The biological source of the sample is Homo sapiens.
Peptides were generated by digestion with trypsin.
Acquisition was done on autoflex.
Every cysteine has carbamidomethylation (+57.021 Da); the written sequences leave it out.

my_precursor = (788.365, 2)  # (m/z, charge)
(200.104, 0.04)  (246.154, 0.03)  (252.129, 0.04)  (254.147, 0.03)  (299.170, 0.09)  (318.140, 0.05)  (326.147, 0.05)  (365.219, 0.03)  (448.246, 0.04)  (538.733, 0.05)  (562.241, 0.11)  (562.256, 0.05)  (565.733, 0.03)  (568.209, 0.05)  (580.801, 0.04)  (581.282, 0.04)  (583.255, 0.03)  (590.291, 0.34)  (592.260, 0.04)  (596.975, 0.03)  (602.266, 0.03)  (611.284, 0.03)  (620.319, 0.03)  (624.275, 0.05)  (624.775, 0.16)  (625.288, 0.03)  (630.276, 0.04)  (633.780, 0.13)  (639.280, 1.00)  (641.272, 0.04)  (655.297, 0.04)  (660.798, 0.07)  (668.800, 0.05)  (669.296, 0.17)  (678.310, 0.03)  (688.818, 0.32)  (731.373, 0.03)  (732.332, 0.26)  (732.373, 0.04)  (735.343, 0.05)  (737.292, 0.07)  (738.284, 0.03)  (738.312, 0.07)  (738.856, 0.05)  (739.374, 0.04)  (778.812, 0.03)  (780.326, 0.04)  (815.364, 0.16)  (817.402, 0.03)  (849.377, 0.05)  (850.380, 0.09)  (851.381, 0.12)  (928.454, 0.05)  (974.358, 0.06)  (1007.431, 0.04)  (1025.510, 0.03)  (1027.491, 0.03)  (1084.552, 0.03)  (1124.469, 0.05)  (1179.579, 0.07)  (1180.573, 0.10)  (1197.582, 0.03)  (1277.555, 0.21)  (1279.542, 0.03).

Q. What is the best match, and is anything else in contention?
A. AQVPGPLT[Phospho]PEMEAR - 0.99

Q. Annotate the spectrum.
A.
mz,ion
246.154,y2
732.332,y6
562.241,y9++
1277.555,y11
639.280,y11++
688.818,y12++
200.104,b2
299.170,b3
815.364,y7-H3PO4
928.454,y8-H3PO4
1025.510,y9-H3PO4
1179.579,y11-H3PO4
590.291,y11-H3PO4++
630.276,y11-H2O++
739.374,p-H3PO4++
254.147,int(VPG)
365.219,int(PGPL)
1180.573,y11-H3PO4 isotope

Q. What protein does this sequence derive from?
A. tRNA endonuclease ANKZF1 (ANKZF1, Q9H8Y5), residues 600 to 613.

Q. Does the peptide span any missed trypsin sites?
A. No site was missed.

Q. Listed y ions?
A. y2, y6, y9, y11 and y12.

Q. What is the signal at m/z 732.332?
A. The ion at m/z 732.332 is y6, corresponding to the last 6 residues (PEMEAR), charge 1+.